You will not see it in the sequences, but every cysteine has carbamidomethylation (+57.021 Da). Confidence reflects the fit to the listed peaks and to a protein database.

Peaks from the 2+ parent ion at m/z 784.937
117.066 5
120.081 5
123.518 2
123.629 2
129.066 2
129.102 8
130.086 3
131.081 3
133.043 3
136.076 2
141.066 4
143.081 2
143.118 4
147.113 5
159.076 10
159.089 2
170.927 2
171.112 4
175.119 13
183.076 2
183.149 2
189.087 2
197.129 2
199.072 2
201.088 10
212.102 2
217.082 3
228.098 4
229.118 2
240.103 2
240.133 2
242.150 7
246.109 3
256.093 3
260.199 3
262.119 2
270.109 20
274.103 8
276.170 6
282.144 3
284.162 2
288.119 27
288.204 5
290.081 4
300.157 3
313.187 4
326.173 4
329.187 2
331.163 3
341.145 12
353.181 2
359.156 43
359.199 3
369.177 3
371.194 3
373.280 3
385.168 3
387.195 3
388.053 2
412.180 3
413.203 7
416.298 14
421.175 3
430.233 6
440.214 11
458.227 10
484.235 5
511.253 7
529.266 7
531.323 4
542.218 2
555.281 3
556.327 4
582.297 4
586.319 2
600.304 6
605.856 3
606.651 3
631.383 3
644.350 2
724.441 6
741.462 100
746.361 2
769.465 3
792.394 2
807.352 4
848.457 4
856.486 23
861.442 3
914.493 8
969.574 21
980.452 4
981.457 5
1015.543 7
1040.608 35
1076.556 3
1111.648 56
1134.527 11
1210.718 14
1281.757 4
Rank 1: ASEAVAALDPLDLKR (confidence 0.99)
Modifications: none
Calculated monoisotopic mass: 1567.8570 Da
Bond coverage: 11 of 14
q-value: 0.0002
Assignments:
175.119 → y1
416.298 → y3
531.323 → y4
741.462 → y6
856.486 → y7
969.574 → y8
1040.608 → y9
1111.648 → y10
556.327 → y10++
1210.718 → y11
605.856 → y11++
1281.757 → y12
159.076 → b2
288.119 → b3
359.156 → b4
458.227 → b5
529.266 → b6
600.304 → b7
724.441 → y6-NH3
141.066 → b2-H2O
270.109 → b3-H2O
341.145 → b4-H2O
440.214 → b5-H2O
511.253 → b6-H2O
131.081 → a2
331.163 → a4
430.233 → a5
143.081 → AA internal
143.118 → AV-CO internal
171.112 → AV internal
183.076 → EA-H2O internal
189.087 → SE-CO internal
199.072 → SE-H2O internal
201.088 → EA internal
217.082 → SE internal
229.118 → LD internal
242.150 → AVA internal
282.144 → EAV-H2O internal
300.157 → EAV internal
313.187 → AVAA internal
326.173 → LDP internal
371.194 → EAVA internal

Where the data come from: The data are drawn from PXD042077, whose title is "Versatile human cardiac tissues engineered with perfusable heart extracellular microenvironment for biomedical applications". The biological source of the sample is Sus scrofa domesticus. Porcine hearts decellularized and processed to ECM hydrogel; bottom-up proteomics digestion; LC-MS/MS on Q Exactive HF. The protease used was trypsin. The spectra come from Q Exactive HF, and fragmentation was by HCD.